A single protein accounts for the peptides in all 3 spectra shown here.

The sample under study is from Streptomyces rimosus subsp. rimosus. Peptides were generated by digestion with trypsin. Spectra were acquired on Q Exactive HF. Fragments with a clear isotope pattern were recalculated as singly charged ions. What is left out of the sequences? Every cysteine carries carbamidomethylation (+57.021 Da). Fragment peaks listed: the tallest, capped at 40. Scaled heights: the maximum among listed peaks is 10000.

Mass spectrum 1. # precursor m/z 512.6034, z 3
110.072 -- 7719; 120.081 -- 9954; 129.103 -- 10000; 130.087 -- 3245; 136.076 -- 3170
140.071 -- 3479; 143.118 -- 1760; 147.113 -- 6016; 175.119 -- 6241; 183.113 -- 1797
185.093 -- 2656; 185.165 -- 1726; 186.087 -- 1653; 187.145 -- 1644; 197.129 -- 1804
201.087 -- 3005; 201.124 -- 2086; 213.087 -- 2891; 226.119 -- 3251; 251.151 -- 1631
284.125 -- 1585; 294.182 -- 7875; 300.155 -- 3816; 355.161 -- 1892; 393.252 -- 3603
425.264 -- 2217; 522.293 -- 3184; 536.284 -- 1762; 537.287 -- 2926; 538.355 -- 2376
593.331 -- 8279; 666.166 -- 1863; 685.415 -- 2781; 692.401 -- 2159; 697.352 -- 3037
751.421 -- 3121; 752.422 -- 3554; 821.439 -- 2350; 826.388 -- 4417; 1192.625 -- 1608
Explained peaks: {"147.113": "y1 +K", "294.182": "y2 +F", "393.252": "y3 +V", "197.129": "y3(2+)", "522.293": "y4 +E", "593.331": "y5 +A", "692.401": "y6 +V", "821.439": "y7 +E", "1192.625": "y10 +NKE", "129.103": "y1-H2O", "130.087": "y1-NH3", "213.087": "b2-H2O", "697.352": "b6-H2O", "826.388": "b7-H2O", "201.087": "int. AE", "300.155": "int. EVA", "120.081": "immonium F"}
Best match: ETLNKEEVAEVFK (prob. 99%)

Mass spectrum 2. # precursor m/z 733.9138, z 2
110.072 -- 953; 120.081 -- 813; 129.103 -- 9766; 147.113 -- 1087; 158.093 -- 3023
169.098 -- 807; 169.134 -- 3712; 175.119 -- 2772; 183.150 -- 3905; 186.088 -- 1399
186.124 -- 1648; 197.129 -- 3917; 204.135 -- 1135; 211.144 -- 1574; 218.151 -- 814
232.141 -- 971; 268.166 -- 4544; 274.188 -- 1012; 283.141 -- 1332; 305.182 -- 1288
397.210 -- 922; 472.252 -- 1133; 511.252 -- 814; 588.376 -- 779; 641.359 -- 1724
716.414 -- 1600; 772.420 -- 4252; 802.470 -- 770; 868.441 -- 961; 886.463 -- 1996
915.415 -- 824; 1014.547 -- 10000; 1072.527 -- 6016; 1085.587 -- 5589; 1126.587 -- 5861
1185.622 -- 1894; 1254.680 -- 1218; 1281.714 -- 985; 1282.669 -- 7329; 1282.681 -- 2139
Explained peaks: {"147.113": "y1 +K", "218.151": "y2 +A", "588.376": "y6", "802.470": "y8 +VD", "1014.547": "y10 +PD", "1085.587": "y11 +A", "1281.714": "y13 +PV", "641.359": "y13(2+)", "186.124": "b2 +GK", "129.103": "y1-H2O", "169.098": "b2-NH3", "268.166": "int. PVA"}
Best match: GKPVAPDVDLSAVAK (prob. 99%)

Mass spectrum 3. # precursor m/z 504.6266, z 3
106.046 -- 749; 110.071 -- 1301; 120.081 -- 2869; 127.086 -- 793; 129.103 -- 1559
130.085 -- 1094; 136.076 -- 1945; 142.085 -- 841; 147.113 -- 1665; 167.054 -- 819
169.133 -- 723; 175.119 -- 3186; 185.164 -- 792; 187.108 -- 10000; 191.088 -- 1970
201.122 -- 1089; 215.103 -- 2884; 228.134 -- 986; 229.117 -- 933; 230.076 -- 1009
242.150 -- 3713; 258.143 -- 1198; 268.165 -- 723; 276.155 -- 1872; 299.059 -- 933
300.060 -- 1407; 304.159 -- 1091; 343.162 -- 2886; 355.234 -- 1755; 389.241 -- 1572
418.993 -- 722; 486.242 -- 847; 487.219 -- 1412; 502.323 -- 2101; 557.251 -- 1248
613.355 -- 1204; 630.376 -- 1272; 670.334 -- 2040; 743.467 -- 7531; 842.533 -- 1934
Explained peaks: {"147.113": "y1 +K", "276.155": "y2 +E", "389.241": "y3 +L", "502.323": "y4 +L", "630.376": "y5 +Q", "743.467": "y6 +L", "842.533": "y7 +V", "215.103": "b2 +DV", "557.251": "b5 +LDN", "670.334": "b6 +L", "129.103": "y1-H2O", "130.085": "y1-NH3", "258.143": "y2-H2O", "613.355": "y5-NH3", "187.108": "a2", "201.122": "int. LD-CO", "228.134": "int. NL", "229.117": "int. LD", "230.076": "int. DN", "242.150": "int. LQ", "343.162": "int. LDN", "355.234": "int. LQL"}
Best match: DVLDNLVLQLLEK (prob. 99%)

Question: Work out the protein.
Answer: ATP-dependent zinc metalloprotease FtsH (ftsH1, A0ABY3Z1S7).

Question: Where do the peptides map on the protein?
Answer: GKPVAPDVDLSAVAK (356-370), DVLDNLVLQLLEK (586-598), ETLNKEEVAEVFK (599-611).

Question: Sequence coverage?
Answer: 41 of the 671 residues, or 6%.